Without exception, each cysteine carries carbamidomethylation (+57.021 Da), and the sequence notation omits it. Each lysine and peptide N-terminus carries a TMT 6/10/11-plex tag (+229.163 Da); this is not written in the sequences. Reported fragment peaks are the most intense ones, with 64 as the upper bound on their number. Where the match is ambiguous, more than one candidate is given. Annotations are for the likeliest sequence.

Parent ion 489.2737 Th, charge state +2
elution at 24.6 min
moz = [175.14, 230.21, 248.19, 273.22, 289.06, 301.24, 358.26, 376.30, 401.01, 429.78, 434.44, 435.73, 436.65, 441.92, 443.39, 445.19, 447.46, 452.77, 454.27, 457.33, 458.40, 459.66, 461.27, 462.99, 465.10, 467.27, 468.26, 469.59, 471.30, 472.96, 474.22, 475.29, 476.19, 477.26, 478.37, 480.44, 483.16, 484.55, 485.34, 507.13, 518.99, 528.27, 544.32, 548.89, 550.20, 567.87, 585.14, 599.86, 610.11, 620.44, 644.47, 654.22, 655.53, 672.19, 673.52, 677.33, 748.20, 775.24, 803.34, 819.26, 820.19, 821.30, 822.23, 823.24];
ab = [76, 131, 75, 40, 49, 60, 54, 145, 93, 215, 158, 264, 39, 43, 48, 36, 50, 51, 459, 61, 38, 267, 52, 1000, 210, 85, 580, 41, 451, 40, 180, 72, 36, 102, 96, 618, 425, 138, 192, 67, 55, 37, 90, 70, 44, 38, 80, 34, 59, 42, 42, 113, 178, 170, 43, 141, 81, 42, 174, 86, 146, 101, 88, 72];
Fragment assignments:
y1 +R 175.14
y5 507.13
y7 +GL 677.33
b1 +A 301.24
b2 +G 358.26
b3 +L 471.30
b4 +G 528.27
b5 +G 585.14
b6 +S 672.19
b7 +M 803.34
y2-17 289.06
b6-18 654.22
a1 273.22
a3 443.39
parent-18(2+) 480.44
Putative IDs: {"AGLGGSMR": 0.99}
Calculated mass: 976.5327 Da | Mass error: +0.2 ppm | Share of listed intensity explained: 25% | Protein: DDB1- and CUL4-associated factor 5 (Dcaf5, Q80T85) | Neutral mass: 976.533 Da | Order not fixed by the main ion series: none

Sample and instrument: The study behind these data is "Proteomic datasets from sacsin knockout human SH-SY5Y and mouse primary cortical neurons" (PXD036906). The sample derives from Mus musculus. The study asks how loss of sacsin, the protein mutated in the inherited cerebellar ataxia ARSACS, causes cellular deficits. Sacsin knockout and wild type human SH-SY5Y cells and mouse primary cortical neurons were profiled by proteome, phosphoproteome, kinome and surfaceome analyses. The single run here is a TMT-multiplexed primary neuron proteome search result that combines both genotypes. Proteins were proteolysed with trypsin. Peptide fragmentation: CID. Expect fragment mass errors of up to 0.5 m/z.